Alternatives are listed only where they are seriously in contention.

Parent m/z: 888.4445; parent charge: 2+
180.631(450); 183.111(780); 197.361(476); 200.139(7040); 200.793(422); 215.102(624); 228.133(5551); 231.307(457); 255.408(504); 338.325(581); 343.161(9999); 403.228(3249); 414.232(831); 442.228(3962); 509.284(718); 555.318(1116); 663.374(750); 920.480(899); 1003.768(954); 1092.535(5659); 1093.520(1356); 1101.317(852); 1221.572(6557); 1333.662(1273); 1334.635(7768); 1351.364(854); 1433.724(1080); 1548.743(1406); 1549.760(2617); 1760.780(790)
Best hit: VNEVLSTVDFVAPDDR
Confidence: about even, 45%
Measured neutral mass: 1774.874 Da
Annotation: 215.102 int. VD | 343.161 b3 | 414.232 a4 | 442.228 b4 | 555.318 b5 | 1221.572 y11 | 1433.724 y13

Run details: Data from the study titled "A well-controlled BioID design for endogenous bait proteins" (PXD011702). Sample: Homo sapiens. Recorded for this sample: strain: HCT116; material: cells; treatment: doxorubicin and biotin; dose: doxorubicin 1 µM; biotin 50 µM; time: 24 h; medium: McCoy's 5A with dialyzed FBS; extract: streptavidin enrichment of biotinylated proteins. Proteins were subjected to digestion with trypsin. The data come from Q Exactive. Fragment m/z values are singly charged equivalents where a charge could be assigned, and as recorded otherwise.